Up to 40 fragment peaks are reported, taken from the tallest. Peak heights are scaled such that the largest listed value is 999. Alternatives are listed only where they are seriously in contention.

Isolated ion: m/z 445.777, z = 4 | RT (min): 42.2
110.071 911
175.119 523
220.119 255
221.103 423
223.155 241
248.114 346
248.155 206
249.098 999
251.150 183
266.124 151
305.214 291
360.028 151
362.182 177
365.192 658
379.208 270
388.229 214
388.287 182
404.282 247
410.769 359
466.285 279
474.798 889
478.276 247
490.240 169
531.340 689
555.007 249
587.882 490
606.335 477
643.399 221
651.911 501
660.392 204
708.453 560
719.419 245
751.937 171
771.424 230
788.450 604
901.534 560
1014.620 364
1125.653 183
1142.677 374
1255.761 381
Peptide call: VQHIQLLQK[TMTpro]NVR
Certainty: secure
PTMs: a TMTpro tag on K9 | Elemental formula: C73[13C]7H139N23[15N]2O20 | Matched intensity: 56% | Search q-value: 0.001 | Order not fixed by the main ion series: V1-H3, N10-V11
Peak labels:
110.071 911 Imm-H
175.119 523 y_1
220.119 255 ?
221.103 423 ?
223.155 241 internal HI-CO
248.114 346 ?
248.155 206 ?
249.098 999 ?
251.150 183 internal HI
266.124 151 internal QH
305.214 291 tag ion
360.028 151 ?
362.182 177 ?
365.192 658 b_3
379.208 270 internal QHI
388.229 214 y_3
388.287 182 ?
404.282 247 ?
410.769 359 y_4++
466.285 279 y_5-NH3++
474.798 889 y_5++
478.276 247 b_4
490.240 169 ?
531.340 689 y_6++
555.007 249 ?
587.882 490 y_7++
606.335 477 b_5
643.399 221 y_8-NH3++
651.911 501 y_8++
660.392 204 ?
708.453 560 y_9++
719.419 245 b_6
751.937 171 ?
771.424 230 ?
788.450 604 ?
901.534 560 ?
1014.620 364 ?
1125.653 183 ?
1142.677 374 ?
1255.761 381 ?

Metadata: Source organism: Homo sapiens. Peptides were generated by digestion with trypsin. Acquisition details: instrument Orbitrap Exploris 480, fragmentation HCD.